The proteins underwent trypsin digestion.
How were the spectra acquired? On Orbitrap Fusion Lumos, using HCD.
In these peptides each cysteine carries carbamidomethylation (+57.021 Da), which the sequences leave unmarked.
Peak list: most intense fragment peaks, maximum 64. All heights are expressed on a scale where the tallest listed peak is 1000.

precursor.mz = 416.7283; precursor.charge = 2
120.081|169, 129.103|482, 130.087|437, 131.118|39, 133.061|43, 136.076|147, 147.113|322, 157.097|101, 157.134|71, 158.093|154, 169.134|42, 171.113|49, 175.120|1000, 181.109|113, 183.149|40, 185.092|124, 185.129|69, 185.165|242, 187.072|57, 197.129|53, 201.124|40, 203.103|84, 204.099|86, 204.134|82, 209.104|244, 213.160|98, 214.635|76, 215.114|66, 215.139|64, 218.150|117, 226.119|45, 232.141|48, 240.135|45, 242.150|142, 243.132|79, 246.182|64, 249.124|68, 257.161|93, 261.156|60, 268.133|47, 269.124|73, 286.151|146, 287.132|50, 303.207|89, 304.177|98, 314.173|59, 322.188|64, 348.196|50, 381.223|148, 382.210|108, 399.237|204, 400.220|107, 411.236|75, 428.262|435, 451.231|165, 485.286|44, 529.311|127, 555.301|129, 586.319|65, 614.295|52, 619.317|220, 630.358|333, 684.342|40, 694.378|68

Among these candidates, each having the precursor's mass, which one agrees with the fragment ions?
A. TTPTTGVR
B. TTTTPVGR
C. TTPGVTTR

TTTTPVGR, option B. b and y ion matches: 3 for A, 7 for B and 3 for C.

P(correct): 0.99
Peak identities:
175.120: y1+
232.141: y2+
428.262: y4+
214.635: y4++
529.311: y5+
630.358: y6+
203.103: b2+
158.093: y1-NH3+
215.114: y2-NH3+
411.236: y4-NH3+
185.092: b2-H2O+
Likely also present: HALEYAK, charge 2, m/z 416.22; its peaks: y1+ 147.113, b2+ 209.104, y2+ 218.150, b3+ 322.188, b4+ 451.231, b5+ 614.295, y6+ 694.378